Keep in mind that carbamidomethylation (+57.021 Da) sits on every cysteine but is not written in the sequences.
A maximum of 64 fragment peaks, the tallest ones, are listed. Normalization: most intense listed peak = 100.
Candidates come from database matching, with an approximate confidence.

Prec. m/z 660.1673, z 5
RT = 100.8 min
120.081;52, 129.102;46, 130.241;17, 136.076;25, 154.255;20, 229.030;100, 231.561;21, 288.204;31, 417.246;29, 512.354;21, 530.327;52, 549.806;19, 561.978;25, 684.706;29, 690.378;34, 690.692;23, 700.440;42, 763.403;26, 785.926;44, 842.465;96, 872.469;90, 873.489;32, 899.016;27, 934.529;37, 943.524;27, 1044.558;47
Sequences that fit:
- KKAAIISAEGDSKAAELIANSLATAGDGLIELR (good, 90%)
Chemical formula: C142H246N40O49
Calculated mass: 3295.7987 Da
Intensity explained: 64%
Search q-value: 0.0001
Source protein: Prohibitin 1 (PHB1, P35232)
Species: Homo sapiens
Observed mass: 3295.800 Da
Order not shown by the fragments: A3-I5, I6-E16, N20-S21, L22-A23, G26-D27, G28-L29, L32-R33
Fragment assignments: 129.102 [b2++], 288.204 [y2], 417.246 [y3], 512.354 [b5], 530.327 [y4], 561.978 [b17+++], 690.378 [b21+++], 700.440 [y6], 785.926 [b16++], 842.465 [b17++], 872.469 [y8], 899.016 [b18++], 934.529 [b19++], 943.524 [y9], 1044.558 [y10]

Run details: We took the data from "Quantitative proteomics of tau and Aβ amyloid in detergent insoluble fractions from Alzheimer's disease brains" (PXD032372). Organism: Homo sapiens. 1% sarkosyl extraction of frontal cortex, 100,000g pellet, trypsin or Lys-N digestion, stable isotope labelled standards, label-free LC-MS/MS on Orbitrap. Recorded for this sample: material: frontal cortex; clinical group: Alzheimer's disease. Digested with Lys-N. Acquisition details: instrument Orbitrap Eclipse, fragmentation HCD.